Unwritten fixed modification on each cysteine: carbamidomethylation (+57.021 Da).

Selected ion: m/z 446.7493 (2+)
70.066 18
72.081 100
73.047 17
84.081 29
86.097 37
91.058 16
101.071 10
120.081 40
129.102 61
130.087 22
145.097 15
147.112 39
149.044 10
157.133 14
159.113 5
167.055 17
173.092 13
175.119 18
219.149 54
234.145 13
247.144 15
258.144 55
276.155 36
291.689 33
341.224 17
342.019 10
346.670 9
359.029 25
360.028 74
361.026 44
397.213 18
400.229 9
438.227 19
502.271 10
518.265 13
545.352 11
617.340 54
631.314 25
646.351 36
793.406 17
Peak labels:
147.11	y1 +K
276.16	y2 +E
646.35	y5 +VRD
397.21	y6^2 +F
247.14	b2 +VF
617.34	b5 +VRD
129.10	y1-H2O
130.09	y1-NH3
258.14	y2-H2O
219.15	a2
72.08	immonium V
84.08	immonium K-NH3
120.08	immonium F
Top hit: VFVRDEK
Confidence: 0.98
PTMs: none
Calculated monoisotopic mass: 891.4814 Da
Matched intensity: 52%
Bonds covered: 4 of 6
Precursor neutral mass: 891.484 Da
Residues the ladder does not order: V3-D5

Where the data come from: The sample was sourced from Nasonia vitripennis. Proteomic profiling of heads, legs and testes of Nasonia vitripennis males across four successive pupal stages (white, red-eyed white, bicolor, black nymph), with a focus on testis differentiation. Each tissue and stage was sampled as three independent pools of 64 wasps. Cleaved with trypsin. Source instrument: Q Exactive HF.